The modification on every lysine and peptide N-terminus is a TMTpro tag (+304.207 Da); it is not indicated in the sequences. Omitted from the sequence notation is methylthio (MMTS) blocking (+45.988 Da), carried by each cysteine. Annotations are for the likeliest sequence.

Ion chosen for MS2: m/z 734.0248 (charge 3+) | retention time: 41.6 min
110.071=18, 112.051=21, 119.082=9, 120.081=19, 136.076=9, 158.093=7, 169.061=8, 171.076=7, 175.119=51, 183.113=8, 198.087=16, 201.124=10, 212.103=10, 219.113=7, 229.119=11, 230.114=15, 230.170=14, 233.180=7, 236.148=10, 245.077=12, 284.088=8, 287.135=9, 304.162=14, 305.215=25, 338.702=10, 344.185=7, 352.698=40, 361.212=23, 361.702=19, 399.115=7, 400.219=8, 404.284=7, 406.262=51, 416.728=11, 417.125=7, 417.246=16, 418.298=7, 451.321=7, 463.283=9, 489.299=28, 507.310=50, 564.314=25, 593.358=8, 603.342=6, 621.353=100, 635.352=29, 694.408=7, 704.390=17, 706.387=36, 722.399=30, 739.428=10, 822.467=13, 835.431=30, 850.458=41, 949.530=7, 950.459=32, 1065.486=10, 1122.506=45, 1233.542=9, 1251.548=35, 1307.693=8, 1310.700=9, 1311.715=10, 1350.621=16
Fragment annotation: 175.119 y1 +R; 304.162 y2 +E; 417.246 y3 +L; 564.314 y4 +F; 635.352 y5 +A; 706.387 y6 +A; 835.431 y7 +E; 950.459 y8 +D; 1065.486 y9 +D; 1122.506 y10 +G; 1251.548 y11 +E; 1350.621 y12 +V; 406.262 b1 +T; 507.310 b2 +T; 621.353 b3 +N; 722.399 b4 +T; 850.458 b5 +Q; 949.530 b6 +V; 158.093 y1-NH3; 287.135 y2-NH3; 400.219 y3-NH3; 1233.542 y11-H2O; 489.299 b2-H2O; 603.342 b3-H2O; 704.390 b4-H2O; 593.358 a3; 694.408 a4; 822.467 a5; 201.124 internal-VE-CO; 212.103 internal-TQ-H2O; 219.113 internal-AF; 229.119 internal-VE; 230.114 internal-TQ; 245.077 internal-DE; 417.125 internal-EGDD; 120.081 imm F; 305.215 tag ion
Assignment: TTNTQVEGDDEAAFLER
Estimated confidence: 99%
Alternatives: n/a
Mods: only the fixed ones; Elemental formula: C86[13C]7H147N23[15N]2O36; Calculated monoisotopic mass: 2199.0616 Da; Precursor error: -4.1 ppm; Share of listed intensity explained: 73%; Bond coverage: 16 of 16; From protein: Caldesmon (CALD1, Q05682); Residues: 83-99; Organism: Homo sapiens; Peptide ends: one end was not made by the enzyme

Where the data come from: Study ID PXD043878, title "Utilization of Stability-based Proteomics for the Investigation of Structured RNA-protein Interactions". The biological source of the sample is Homo sapiens. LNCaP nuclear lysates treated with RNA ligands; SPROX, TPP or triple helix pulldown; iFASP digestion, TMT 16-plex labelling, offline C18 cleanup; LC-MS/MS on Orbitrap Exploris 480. The sample: strain: LNCaP; material: nuclear lysate. Protein digestion was performed with trypsin. The instrument was Orbitrap Exploris 480, and the fragmentation method was HCD.